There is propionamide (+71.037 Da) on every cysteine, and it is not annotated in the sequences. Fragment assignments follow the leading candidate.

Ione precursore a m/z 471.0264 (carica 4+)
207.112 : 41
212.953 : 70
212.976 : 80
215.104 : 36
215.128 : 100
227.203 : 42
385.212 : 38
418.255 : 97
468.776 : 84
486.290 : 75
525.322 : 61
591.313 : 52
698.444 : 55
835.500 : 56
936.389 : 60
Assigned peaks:
y4: 486.290
y6: 698.444
y7: 835.500
y7 2+: 418.255
y8 2+: 468.776
y9 2+: 525.322
b5: 591.313
Peptide: KFSLDQLITHVLPLEK
Confidence: 90%
Chemical formula: C88H145N21O24; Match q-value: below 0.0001; Neutral mass: 1880.076 Da; Residues the ladder does not order: K1-D5, Q6-L7, V11-L12, P13-K16

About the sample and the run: In terms of species, the sample is from Bos taurus. Conditions of this sample: strain: German Holstein; material: kidney cortex and medulla; medium: total mixed ration, 15% crude protein. Digest: trypsin. Analysis was carried out on Q Exactive HF.